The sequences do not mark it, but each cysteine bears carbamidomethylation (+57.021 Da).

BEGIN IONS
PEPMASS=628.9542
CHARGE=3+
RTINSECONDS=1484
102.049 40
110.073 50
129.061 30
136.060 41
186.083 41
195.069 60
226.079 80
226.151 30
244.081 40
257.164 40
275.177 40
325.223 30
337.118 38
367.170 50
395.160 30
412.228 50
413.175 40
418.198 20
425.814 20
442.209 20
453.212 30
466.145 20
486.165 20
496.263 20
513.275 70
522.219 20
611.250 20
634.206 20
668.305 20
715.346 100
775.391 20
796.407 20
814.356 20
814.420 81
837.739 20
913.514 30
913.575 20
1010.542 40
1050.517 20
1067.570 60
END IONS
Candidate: GQEENEMGPVVSDTHQK, confident, 99%
Modified residues: none
Chemical formula: C76H121N23O31S
Calculated mass: 1883.8320 Da
Mass error: +4.7 ppm
Matched intensity: 45%
Backbone bonds with an ion: 9 of 16
Measured neutral mass: 1883.841 Da
Ions assigned: 110.073 -> imm H; 186.083 -> b2; 257.164 -> y2-H2O; 275.177 -> y2; 412.228 -> y3; 496.263 -> y4-NH3; 513.275 -> y4; 715.346 -> y6; 796.407 -> y7-H2O; 814.420 -> y7; 913.514 -> y8; 1010.542 -> y9; 1050.517 -> y10-NH3; 1067.570 -> y10

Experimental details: Peptides were produced with trypsin as the protease.